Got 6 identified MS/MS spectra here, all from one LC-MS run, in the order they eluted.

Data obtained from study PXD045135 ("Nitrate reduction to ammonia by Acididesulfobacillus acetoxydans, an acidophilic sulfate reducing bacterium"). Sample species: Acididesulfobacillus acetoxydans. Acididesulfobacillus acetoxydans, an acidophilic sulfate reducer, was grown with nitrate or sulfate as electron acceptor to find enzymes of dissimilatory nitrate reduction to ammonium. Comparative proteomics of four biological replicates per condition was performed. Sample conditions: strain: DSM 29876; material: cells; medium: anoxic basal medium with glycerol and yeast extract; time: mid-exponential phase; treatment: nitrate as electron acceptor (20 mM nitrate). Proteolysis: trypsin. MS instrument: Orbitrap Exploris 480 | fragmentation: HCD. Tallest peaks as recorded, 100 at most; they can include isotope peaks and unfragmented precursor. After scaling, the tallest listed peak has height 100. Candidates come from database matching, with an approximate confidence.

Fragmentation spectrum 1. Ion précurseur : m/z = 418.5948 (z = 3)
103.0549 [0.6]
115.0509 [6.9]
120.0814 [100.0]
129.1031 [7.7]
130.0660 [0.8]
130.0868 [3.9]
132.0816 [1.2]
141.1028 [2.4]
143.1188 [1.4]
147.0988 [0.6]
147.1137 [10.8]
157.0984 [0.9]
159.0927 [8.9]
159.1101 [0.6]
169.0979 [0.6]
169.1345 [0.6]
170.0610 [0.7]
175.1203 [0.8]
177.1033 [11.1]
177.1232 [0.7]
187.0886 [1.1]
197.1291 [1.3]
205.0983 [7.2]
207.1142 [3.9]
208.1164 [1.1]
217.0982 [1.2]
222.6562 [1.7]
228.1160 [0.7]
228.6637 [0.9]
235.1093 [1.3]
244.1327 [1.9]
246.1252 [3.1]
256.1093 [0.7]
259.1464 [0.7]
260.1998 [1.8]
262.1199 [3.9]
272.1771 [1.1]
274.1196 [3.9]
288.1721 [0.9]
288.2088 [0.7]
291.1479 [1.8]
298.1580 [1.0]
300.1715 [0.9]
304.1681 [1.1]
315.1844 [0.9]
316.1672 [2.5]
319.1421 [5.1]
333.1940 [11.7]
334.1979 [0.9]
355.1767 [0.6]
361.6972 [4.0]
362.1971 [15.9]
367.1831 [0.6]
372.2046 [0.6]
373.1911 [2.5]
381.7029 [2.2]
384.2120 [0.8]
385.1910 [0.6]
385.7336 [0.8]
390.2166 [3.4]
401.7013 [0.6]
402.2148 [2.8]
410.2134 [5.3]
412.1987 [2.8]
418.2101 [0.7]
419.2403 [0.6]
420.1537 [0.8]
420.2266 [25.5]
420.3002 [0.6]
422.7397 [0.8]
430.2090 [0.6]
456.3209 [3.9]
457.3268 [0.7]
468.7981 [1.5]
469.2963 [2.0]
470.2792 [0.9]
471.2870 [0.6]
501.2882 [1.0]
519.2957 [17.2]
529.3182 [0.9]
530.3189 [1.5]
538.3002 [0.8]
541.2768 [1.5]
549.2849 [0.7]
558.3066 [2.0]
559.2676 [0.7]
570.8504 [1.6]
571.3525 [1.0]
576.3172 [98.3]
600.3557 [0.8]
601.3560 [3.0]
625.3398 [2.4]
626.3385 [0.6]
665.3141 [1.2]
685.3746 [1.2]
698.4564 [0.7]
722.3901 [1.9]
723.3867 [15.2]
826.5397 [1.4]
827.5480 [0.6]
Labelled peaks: 147.1137: y1 | 260.1998: y2 | 456.3209: y4 | 228.6637: y4++ | 698.4564: y6 | 826.5397: y7 | 570.8504: y9++ | 300.1715: b2 | 685.3746: b5 | 129.1031: y1-H2O | 130.0868: y1-NH3 | 468.7981: y8-H2O++ | 469.2963: y8-NH3++ | 272.1771: a2 | 159.0927: W immonium | 457.3268: y4 isotope | 571.3525: y9++ isotope | 827.5480: y7 isotope
Likeliest peptide: LWQKELPVLK
Confidence: fairly high
Lower-ranked matches: none
Bonds covered: 8 of 9; Observed mass: 1252.763 Da
Probable co-eluting peptide: GGFGVSWK [z=2] - 115.0509: b2 | 262.1199: b3 | 319.1421: b4 | 333.1940: y2 | 418.2101: b5 | 420.2266: y3 | 519.2957: y4 | 576.3172: y5 | 723.3867: y6

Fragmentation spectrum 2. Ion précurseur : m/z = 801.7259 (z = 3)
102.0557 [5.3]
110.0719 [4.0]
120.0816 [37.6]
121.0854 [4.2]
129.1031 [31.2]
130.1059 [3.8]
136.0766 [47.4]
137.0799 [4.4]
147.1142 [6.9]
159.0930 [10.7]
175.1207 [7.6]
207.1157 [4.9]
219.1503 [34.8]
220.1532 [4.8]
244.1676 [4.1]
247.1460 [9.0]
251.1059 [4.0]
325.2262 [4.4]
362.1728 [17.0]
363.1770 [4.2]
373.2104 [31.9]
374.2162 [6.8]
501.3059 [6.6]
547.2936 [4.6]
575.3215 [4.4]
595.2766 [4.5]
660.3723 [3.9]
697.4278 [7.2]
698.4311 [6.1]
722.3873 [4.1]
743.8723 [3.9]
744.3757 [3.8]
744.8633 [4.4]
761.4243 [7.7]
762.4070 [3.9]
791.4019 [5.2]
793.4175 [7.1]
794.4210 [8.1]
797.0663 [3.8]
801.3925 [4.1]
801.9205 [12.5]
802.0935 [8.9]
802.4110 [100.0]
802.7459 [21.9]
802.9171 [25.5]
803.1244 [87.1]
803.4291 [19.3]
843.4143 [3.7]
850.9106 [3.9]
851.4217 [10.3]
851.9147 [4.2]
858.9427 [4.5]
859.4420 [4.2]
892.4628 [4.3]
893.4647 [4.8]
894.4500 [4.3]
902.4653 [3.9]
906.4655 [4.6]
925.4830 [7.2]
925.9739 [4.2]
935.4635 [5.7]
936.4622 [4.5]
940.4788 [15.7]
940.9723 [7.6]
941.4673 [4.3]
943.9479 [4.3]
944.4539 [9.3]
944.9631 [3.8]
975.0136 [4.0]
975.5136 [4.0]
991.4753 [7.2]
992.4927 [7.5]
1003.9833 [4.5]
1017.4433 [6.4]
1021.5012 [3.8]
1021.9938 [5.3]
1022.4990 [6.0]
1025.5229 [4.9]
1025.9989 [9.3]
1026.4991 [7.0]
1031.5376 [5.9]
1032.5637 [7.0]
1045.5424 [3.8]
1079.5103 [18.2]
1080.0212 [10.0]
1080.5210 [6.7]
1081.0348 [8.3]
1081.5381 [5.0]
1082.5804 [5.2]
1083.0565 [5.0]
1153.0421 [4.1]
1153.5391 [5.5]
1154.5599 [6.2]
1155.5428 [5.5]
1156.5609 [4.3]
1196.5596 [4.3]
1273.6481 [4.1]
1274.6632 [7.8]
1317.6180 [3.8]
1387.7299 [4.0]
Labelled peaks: 147.1142: y1 | 373.2104: y3 | 501.3059: y4 | 697.4278: y6 | 1273.6481: y11 | 1021.5012: y17++ | 247.1460: b2 | 362.1728: b3 | 129.1031: y1-H2O | 219.1503: a2 | 325.2262: internal PVK | 102.0557: E immonium | 120.0816: F immonium | 136.0766: Y immonium | 121.0854: F immonium isotope | 130.1059: y1-H2O isotope | 137.0799: Y immonium isotope | 220.1532: a2 isotope | 363.1770: b3 isotope | 374.2162: y3 isotope | 698.4311: y6 isotope | 1021.9938: y17++ isotope | 1022.4990: y17++ 2nd isotope
Likeliest peptide: VFDYYEEALNQGYNPVKPEK
Confidence: fairly high
Lower-ranked matches: none
Bonds covered: 7 of 19; Observed mass: 2402.156 Da

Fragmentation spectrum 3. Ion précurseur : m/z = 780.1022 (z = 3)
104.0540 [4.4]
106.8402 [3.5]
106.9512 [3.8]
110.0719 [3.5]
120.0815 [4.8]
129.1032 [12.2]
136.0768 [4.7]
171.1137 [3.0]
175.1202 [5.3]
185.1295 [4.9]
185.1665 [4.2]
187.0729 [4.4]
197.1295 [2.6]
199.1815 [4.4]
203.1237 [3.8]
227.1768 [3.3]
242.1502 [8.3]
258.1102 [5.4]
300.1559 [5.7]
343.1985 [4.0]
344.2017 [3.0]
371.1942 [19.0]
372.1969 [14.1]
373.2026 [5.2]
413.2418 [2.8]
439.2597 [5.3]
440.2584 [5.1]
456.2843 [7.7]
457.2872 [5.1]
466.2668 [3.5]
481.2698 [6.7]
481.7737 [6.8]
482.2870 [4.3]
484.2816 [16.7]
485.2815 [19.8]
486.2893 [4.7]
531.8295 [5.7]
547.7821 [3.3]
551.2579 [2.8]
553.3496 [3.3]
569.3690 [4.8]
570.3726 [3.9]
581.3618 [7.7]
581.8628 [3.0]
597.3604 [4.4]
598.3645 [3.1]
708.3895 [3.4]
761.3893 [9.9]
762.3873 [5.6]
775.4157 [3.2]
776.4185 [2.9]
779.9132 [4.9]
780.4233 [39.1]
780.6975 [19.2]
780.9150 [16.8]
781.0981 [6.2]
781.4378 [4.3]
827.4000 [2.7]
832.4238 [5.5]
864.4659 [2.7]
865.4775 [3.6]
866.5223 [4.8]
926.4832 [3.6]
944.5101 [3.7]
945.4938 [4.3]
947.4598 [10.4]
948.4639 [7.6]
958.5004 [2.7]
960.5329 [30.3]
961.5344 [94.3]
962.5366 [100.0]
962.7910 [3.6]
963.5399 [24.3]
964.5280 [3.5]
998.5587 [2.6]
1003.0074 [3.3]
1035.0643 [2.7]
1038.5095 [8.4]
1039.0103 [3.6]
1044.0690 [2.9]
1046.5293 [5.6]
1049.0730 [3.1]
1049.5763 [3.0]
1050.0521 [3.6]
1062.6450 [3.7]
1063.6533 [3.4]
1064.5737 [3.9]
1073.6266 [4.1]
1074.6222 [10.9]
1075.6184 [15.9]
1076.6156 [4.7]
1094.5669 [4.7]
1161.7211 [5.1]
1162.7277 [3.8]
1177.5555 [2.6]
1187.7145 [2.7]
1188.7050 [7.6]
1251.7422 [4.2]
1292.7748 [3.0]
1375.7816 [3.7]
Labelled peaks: 551.2579: y5 | 761.3893: y7 | 832.4238: y8 | 947.4598: y9 | 1046.5293: y10 | 1177.5555: y11 | 1049.0730: y19++ | 242.1502: b2 | 866.5223: b7 | 482.2870: b8++ | 1062.6450: b9 | 531.8295: b9++ | 1161.7211: b10 | 581.3618: b10++ | 1292.7748: b11 | 129.1032: y1-H2O | 964.5280: b18-H2O++ | 104.0540: M immonium | 581.8628: b10++ isotope | 762.3873: y7 isotope | 948.4639: y9 isotope | 1049.5763: y19++ isotope | 1063.6533: b9 isotope | 1162.7277: b10 isotope
Likeliest peptide: IQNQLRIPVVMVDAPLTGMDK
Confidence: fairly high
Lower-ranked matches: none
Bonds covered: 10 of 20; Observed mass: 2337.285 Da
Probable co-eluting peptide: IAGELLPGVFQVSAR [z=2] - 175.1202: y1 | 185.1295: b2 | 371.1942: b4 | 484.2816: b5 | 597.3604: b6 | 960.5329: y9

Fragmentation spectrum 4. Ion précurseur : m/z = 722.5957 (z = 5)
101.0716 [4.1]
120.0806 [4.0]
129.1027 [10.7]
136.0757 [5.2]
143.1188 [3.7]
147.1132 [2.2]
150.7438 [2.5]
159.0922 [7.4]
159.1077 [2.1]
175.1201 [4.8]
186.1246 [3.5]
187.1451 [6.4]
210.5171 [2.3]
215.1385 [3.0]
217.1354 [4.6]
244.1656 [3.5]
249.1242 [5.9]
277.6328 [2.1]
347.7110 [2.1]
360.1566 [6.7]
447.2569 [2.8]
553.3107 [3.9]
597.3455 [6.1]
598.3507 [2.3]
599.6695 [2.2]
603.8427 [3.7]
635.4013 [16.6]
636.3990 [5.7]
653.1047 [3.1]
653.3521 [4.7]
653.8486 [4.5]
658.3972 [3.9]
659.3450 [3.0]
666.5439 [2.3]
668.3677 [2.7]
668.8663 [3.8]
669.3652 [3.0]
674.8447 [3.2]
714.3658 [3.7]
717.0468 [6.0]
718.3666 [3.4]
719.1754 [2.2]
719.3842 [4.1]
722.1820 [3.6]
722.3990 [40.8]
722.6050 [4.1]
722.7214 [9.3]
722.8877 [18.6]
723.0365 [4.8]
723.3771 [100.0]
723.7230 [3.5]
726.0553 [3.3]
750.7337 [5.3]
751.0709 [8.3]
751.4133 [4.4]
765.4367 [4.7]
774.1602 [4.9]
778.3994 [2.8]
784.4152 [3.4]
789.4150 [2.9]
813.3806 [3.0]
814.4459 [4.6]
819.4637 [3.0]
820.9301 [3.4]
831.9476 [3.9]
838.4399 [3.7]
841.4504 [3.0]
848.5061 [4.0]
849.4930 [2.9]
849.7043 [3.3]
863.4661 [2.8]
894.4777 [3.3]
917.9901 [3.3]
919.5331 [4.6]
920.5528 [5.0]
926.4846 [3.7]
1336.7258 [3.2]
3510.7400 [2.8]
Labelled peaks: 175.1201: y1 | 635.4013: y5 | 848.5061: y7 | 919.5331: y8 | 553.3107: y9++ | 603.8427: y10++ | 668.3677: y11++ | 831.9476: y14++ | 597.3455: b5 | 347.7110: b6++ | 765.4367: b7 | 447.2569: b8++ | 1336.7258: b12 | 668.8663: b12++ | 659.3450: y11-H2O++ | 120.0806: b2-NH3++ | 217.1354: b4-NH3++ | 719.1754: precursor-NH3^5 | 101.0716: Q immonium | 159.0922: W immonium | 598.3507: b5 isotope | 636.3990: y5 isotope | 669.3652: b12++ isotope
Likeliest peptide: VRPPFPAQSGLWGKPTNINNVETWANVPHILR
Confidence: fairly high
Lower-ranked matches: none
Bonds covered: 13 of 31; Observed mass: 3607.942 Da

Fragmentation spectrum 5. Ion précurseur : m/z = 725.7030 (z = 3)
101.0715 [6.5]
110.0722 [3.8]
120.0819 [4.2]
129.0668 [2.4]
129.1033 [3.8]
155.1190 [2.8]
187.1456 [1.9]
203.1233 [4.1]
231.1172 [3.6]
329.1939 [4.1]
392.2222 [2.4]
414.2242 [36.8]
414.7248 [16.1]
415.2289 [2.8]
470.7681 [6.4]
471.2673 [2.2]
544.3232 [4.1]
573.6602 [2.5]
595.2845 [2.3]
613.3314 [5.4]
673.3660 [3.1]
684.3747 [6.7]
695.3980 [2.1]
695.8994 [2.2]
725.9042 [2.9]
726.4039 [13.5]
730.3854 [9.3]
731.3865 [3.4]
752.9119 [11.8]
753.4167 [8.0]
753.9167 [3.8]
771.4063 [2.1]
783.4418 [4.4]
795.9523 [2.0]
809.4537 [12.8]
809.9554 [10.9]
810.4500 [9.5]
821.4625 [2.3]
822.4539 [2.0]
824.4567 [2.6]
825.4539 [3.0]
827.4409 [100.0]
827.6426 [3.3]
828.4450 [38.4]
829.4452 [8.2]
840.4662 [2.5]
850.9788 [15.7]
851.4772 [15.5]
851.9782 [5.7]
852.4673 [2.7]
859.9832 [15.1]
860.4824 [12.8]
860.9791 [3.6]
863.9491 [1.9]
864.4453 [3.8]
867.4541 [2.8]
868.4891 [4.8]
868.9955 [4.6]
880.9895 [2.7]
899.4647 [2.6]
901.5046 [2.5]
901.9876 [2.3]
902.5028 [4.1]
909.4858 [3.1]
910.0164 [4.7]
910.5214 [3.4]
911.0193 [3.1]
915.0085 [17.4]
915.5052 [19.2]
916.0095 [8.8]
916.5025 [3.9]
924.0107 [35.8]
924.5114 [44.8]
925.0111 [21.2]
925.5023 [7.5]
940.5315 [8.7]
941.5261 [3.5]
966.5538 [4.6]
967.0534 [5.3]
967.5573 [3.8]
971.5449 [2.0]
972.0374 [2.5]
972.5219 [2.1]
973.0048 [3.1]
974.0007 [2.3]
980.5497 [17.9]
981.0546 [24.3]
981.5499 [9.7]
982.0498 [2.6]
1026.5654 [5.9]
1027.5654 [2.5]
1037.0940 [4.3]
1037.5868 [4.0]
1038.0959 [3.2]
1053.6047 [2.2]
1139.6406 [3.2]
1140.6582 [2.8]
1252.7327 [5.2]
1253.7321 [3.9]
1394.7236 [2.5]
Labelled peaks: 1394.7236: y12 | 771.4063: y13++ | 863.9491: y15++ | 899.4647: y16++ | 973.0048: y17++ | 231.1172: b2 | 129.1033: y1-H2O | 203.1233: a2 | 101.0715: Q immonium | 120.0819: F immonium | 864.4453: y15++ isotope
Likeliest peptide: VMFANAFTDEFEKLVQTGK
Confidence: fairly high
Lower-ranked matches: none
Bonds covered: 5 of 18; Observed mass: 2174.087 Da
Probable co-eluting peptide: IRVEDAVGSVLLHDLTQILPGESKGPR [z=4] - 544.3232: y5 | 684.3747: b6 | 783.4418: b7 | 840.4662: b8 | 940.5315: y9 | 1026.5654: b10

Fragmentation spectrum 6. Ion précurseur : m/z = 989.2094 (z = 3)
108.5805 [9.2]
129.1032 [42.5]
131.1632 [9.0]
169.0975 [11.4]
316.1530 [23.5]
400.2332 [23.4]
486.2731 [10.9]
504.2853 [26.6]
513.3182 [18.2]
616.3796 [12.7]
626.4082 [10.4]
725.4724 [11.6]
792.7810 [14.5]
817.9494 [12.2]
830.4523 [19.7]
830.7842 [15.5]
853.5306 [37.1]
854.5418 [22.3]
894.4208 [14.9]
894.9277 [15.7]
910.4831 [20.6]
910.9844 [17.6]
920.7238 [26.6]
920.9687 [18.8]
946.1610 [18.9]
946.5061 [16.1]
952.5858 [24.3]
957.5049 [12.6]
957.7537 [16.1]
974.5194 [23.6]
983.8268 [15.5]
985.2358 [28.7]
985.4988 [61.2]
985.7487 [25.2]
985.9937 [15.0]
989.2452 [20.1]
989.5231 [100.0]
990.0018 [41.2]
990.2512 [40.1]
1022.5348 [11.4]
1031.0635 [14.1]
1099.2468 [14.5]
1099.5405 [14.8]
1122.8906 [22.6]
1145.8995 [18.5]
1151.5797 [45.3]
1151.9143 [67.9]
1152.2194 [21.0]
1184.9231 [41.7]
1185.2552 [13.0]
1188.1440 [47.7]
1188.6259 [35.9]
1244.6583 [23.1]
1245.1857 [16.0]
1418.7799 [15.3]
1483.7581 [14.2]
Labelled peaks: 400.2332: y4 | 513.3182: y5 | 626.4082: y6 | 725.4724: y7 | 853.5306: y9 | 894.4208: b17++ | 894.9277: b17++ isotope
Likeliest peptide: TLMSNAYNLAHSVAQADLLVGAVLIPGAR
Confidence: fairly high
Lower-ranked matches: none
Bonds covered: 6 of 28; Observed mass: 2964.606 Da